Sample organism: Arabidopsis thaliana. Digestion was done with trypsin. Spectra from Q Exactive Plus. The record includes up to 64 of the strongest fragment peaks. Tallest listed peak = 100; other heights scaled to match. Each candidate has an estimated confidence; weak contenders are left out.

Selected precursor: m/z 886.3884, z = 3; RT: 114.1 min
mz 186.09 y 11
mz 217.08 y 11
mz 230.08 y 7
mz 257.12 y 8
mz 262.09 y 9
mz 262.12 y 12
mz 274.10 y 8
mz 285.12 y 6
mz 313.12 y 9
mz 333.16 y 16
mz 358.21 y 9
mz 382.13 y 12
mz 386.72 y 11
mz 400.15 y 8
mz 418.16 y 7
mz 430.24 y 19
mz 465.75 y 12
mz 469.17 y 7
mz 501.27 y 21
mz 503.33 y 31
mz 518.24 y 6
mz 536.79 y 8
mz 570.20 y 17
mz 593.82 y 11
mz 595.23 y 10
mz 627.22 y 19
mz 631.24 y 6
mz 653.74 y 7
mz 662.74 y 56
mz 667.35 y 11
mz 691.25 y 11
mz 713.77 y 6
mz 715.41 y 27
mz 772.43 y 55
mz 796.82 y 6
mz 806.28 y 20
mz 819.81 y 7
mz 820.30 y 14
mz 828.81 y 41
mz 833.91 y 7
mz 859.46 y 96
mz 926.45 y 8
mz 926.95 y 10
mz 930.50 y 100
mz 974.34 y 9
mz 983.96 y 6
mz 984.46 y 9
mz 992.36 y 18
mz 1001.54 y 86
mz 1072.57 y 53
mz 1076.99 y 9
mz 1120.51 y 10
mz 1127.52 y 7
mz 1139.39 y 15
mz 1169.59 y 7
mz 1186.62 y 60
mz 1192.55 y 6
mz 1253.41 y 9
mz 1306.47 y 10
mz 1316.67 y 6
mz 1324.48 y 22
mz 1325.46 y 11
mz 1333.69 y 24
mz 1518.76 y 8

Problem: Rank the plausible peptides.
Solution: TN[+0.9840]GGSSGEDWM[+15.9949]NAFNAAASGPDSLKR
ID confidence: 95%

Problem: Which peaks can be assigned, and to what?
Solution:
| m/z | ion |
|---|---|
| 930.50 | y(9) |
| 859.46 | y(8) |
| 1001.54 | y(10) |
| 1186.62 | y(12) |
| 772.43 | y(7) |
| 1072.57 | y(11) |
| 503.33 | y(4) |
| 715.41 | y(6) |
| 1333.69 | y(13) |
| 1324.48 | b(13) |
| 501.27 | y(10) 2+ |
| 806.28 | b(9) |
| 430.24 | y(8) 2+ |
| 992.36 | b(10) |
| 333.16 | int. NAF |
| 1139.39 | b(11) |
| 465.75 | y(9) 2+ |
| 262.12 | int. FN |
| 386.72 | y(7) 2+ |
| 186.09 | int. NA |
| 217.08 | b(2) |
| 593.82 | y(12) 2+ |
| 691.25 | b(8) |
| 667.35 | y(13) 2+ |
| 926.95 | y(17) 2+ M+1 |
| 1306.47 | b(13)-H2O |
| 1120.51 | y(21) 2+ |
| 1076.99 | y(20) 2+ |
| 313.12 | b(4)-H2O |
| 984.46 | y(18) 2+ M+1 |
| 358.21 | y(6) 2+ |
| 262.09 | int. M[+15.9949]N |
| 536.79 | y(11) 2+ |
| 257.12 | int. NAA |
| 400.15 | b(5)-H2O |
| 1518.76 | y(15) |
| 274.10 | b(3) |
| 926.45 | y(17) 2+ |
| 230.08 | int. N[+0.9840]GG |
| 1169.59 | y(12)-NH3 |
| 418.16 | b(5) |
| 1316.67 | y(13)-NH3 |
| 983.96 | y(18) 2+ |

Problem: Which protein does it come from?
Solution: Dynamin-2B (DRP2B, Q9LQ55), residues 847 to 872; the same sequence is also encoded elsewhere (other genes: 3).

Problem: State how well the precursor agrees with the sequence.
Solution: Against the calculated m/z of 886.3893, the error is -1.0 ppm.

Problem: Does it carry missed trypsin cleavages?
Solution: 1 altogether: after K25.